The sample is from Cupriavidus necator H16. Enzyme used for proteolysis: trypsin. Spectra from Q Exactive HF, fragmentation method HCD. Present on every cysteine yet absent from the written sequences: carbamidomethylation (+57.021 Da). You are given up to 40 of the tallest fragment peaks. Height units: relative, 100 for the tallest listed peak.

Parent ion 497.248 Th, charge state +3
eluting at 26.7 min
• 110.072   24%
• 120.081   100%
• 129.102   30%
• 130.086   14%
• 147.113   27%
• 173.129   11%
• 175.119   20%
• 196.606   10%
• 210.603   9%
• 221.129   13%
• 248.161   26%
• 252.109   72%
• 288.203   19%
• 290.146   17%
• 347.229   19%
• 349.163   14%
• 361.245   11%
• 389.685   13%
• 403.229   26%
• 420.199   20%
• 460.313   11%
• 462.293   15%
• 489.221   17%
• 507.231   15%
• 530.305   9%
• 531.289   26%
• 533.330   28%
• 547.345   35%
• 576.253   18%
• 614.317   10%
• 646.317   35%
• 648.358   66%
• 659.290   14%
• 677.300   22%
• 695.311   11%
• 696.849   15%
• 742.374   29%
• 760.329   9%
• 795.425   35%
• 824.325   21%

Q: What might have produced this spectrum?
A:
- HNPASSTFDATLTK, confident, 99%

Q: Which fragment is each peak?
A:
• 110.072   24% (immonium H)
• 120.081   100% (immonium F)
• 129.102   30% (y1-H2O)
• 130.086   14% (y1-NH3)
• 147.113   27% (y1)
• 173.129   11% (n/a)
• 175.119   20% (n/a)
• 196.606   10% (n/a)
• 210.603   9% (b4^2)
• 221.129   13% (n/a)
• 248.161   26% (y2)
• 252.109   72% (b2)
• 288.203   19% (n/a)
• 290.146   17% (n/a)
• 347.229   19% (n/a)
• 349.163   14% (b3)
• 361.245   11% (y3)
• 389.685   13% (n/a)
• 403.229   26% (n/a)
• 420.199   20% (b4)
• 460.313   11% (n/a)
• 462.293   15% (y4)
• 489.221   17% (b5-H2O)
• 507.231   15% (b5)
• 530.305   9% (n/a)
• 531.289   26% (n/a)
• 533.330   28% (y5)
• 547.345   35% (n/a)
• 576.253   18% (b6-H2O)
• 614.317   10% (n/a)
• 646.317   35% (n/a)
• 648.358   66% (y6)
• 659.290   14% (n/a)
• 677.300   22% (b7-H2O)
• 695.311   11% (b7)
• 696.849   15% (n/a)
• 742.374   29% (n/a)
• 760.329   9% (n/a)
• 795.425   35% (y7)
• 824.325   21% (n/a)